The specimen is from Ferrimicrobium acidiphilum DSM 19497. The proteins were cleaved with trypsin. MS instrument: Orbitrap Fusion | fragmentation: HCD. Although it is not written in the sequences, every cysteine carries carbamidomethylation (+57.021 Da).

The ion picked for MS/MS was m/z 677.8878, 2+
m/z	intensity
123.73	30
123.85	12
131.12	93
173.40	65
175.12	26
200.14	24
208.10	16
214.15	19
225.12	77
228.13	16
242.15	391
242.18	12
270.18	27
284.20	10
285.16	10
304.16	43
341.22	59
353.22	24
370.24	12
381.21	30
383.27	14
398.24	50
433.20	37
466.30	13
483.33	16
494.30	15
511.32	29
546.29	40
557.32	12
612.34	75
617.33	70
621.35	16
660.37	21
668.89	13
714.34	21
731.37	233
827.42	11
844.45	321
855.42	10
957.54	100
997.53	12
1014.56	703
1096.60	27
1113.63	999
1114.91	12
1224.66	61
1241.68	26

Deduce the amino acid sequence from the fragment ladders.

The precursor ion at m/z 677.8878 carries charge 2+, so its neutral mass is 1353.761 Da.

Stepping through the y ions from the C-terminus, beginning from water plus a proton (19.018):
y1 175.12: +156.10 = R
y2 304.16: +129.04 = E
y3 433.20: +129.04 = E
y4 546.29: +113.09 = L/I
y5 617.33: +71.04 = A
y6 731.37: +114.04 = N
y7 844.45: +113.08 = L/I
y8 957.54: +113.09 = L/I
y9 1014.56: +57.02 = G
y10 1113.63: +99.07 = V
y11 1241.68: +128.05 = Q
Mass difference, last y ion to MH+: 113.09 = L/I

b series, N-terminal end first, starting from the mass of a proton (1.007):
b2 242.15: +241.14 = maybe L/I + Q; order not shown
b3 341.22: +99.07 = V
b4 398.24: +57.02 = G
b5 511.32: +113.08 = L/I

The spectrum matches IQVGLLNALEER, whose calculated mass is 1353.762 Da. The masses do not tell L from I, so that choice is not read from the ladders.

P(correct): 99%
Annotated peaks: 175.12 y1+ | 304.16 y2+ | 433.20 y3+ | 546.29 y4+ | 617.33 y5+ | 731.37 y6+ | 844.45 y7+ | 957.54 y8+ | 1014.56 y9+ | 1113.63 y10+ | 557.32 y10++ | 1241.68 y11+ | 242.15 b2+ | 341.22 b3+ | 398.24 b4+ | 511.32 b5+ | 714.34 y6-NH3+ | 827.42 y7-NH3+ | 997.53 y9-NH3+ | 1096.60 y10-NH3+ | 1224.66 y11-NH3+ | 612.34 y11-H2O++ | 225.12 b2-NH3+ | 381.21 b4-NH3+ | 494.30 b5-NH3+ | 214.15 a2+ | 370.24 a4+ | 483.33 a5+ | 668.89 precursor-H2O++ | 200.14 int QV-CO | 228.13 int QV | 270.18 int VGL | 284.20 int GLL | 285.16 int QVG | 383.27 int VGLL